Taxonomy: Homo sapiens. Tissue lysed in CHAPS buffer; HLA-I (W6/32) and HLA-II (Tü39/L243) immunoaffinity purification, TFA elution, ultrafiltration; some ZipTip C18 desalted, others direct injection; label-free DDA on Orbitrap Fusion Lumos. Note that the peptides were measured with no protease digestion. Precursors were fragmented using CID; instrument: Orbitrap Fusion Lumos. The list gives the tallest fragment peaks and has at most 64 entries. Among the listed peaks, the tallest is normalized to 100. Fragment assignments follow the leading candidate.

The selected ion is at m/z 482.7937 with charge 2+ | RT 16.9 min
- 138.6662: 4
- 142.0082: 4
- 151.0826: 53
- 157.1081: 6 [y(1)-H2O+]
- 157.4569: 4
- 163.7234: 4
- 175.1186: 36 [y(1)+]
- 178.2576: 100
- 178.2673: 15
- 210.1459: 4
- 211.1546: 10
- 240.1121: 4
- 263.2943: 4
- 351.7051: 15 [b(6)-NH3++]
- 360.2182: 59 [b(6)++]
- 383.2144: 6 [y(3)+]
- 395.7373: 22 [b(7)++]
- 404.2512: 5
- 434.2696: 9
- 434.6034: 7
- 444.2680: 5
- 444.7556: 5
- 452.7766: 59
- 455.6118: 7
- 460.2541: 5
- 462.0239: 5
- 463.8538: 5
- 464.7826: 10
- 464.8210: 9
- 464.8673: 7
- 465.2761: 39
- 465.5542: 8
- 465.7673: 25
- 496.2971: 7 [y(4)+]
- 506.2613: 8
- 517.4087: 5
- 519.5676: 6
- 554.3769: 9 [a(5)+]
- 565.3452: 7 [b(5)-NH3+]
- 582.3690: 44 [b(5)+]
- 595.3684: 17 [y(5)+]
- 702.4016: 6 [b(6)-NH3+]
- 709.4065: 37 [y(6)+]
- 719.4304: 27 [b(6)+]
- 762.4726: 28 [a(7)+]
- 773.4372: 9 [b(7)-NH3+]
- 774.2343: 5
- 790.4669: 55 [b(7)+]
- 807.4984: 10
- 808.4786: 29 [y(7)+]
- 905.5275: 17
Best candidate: RVNVIHAR - near certain, 99%
Modified residues: none | Theoretical neutral mass: 963.5726 Da | Error: +0.2 ppm | Cleavages seen: 7 of 7 | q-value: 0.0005 | Order not shown by the fragments: none